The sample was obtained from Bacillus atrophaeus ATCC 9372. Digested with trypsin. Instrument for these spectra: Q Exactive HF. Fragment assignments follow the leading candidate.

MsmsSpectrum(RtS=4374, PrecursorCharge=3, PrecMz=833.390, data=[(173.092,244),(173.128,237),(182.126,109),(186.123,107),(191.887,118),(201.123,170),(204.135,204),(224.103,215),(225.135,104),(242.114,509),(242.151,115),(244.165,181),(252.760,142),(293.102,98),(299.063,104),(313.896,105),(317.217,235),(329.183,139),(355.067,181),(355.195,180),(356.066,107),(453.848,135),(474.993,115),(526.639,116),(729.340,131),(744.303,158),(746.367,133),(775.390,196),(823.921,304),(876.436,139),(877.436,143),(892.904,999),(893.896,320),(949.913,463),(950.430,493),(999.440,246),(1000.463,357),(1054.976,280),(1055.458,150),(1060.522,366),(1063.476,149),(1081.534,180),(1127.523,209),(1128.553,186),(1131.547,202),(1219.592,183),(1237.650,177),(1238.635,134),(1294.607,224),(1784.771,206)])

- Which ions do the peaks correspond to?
  204.135: y_2+ +GK; 317.217: y_3+ +L; 746.367: y_7+; 1060.522: y_10+ +GEK; 1131.547: y_11+ +A; 1294.607: y_12+ +Y; 729.340: y_13++ +Y; 1784.771: y_16+ +PDD; 892.904: y_16++; 949.913: y_17++ +N; 999.440: y_18++ +V; 1063.476: y_19++ +Q; 173.092: b_2+ +AT; 186.123: y_2-H2O+; 1054.976: y_19-NH3++; 242.114: b_3-H2O+; 355.195: b_4-H2O+; 173.128: SI-CO internal; 201.123: SI internal

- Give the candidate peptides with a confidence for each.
    ATSIQVNPDDYYAGEKENGELGK (fairly confident, 90%)

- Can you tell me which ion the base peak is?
  The m/z 892.904 peak is y_16++, meaning the last 16 residues (PDDYYAGEKENGELGK), charge 2+.

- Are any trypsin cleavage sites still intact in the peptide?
  n = 1; after K16.

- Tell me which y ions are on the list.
  y2, y3, y7, y10, y11, y12, y13, y16, y17, y18 and y19.

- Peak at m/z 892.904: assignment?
  m/z 892.904 = y_16++; the last 16 residues (PDDYYAGEKENGELGK), charge 2+.